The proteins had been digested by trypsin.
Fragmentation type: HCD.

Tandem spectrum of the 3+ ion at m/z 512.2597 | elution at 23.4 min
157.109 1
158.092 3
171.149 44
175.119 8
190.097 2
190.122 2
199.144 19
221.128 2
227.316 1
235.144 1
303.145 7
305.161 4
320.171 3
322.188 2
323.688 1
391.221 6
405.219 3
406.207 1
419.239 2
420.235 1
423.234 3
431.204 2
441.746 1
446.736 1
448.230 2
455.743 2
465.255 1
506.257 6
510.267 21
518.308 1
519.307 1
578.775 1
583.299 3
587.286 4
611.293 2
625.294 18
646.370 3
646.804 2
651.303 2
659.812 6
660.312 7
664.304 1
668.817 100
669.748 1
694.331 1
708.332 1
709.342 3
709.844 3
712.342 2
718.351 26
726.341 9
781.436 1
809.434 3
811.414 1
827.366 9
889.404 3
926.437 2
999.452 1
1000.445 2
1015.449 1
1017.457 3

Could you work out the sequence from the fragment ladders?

Precursor at m/z 512.2597 and 3+, hence neutral mass 1533.757 Da.

y ladder from the C-terminus, baseline water + proton = 19.018:
y1 175.119: +156.101 = R
y2 322.188: +147.069 = F
y3 423.234: +101.046 = T
y4 510.267: +87.033 = S
y5 625.294: +115.027 = D
y6 726.341: +101.047 = T
y7 889.404: +163.063 = Y
y8 1017.457: +128.053 = Q
MH+ exceeds the last y ion by 517.31, corresponding to a gap that this step does not resolve

b series, read from the N-terminus, starting from a proton (1.007):
b2 199.144: +198.137 = possibly V + V
b4 518.308: +319.164 = perhaps R + Y (order unknown)
b5 646.370: +128.062 = Q
b6 809.434: +163.064 = Y

The steps fix <198.137><319.164>QYTDSTFR, where a mass stands for residues that they leave open.

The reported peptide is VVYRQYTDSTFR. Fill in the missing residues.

198.137: VV, 198.137 by calculation
319.164: YR, 319.164 by calculation
The whole peptide comes to 1533.758 Da, against 1533.757 measured.

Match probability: 0.99
Assigned peaks: 668.817 is y10²⁺, 171.149 is a2, 718.351 is y11²⁺, 510.267 is y4, 199.144 is b2, 625.294 is y5, 726.341 is y6, 175.119 is y1, 660.312 is y10-H2O²⁺ iso1, 506.257 is prec-H2O³⁺, 659.812 is y10-H2O²⁺, 587.286 is y9²⁺, 305.161 is y2-NH3, 423.234 is y3, 1017.457 is y8, 709.844 is y11-NH3²⁺, 709.342 is y11-H2O²⁺, 158.092 is y1-NH3, 889.404 is y7, 405.219 is b6²⁺, 809.434 is b6, 320.171 is int(YR), 646.370 is b5, 455.743 is b7²⁺, 322.188 is y2, 448.230 is int(YRQ), 419.239 is int(VYR), 1000.445 is y8-NH3, 611.293 is int(YRQY), 157.109 is y1-H2O, 518.308 is b4, 578.775 is y9-NH3²⁺, 323.688 is b5²⁺, 708.332 is y6-H2O, 406.207 is y3-NH3, 781.436 is a6, 446.736 is b7-H2O²⁺, 999.452 is y8-H2O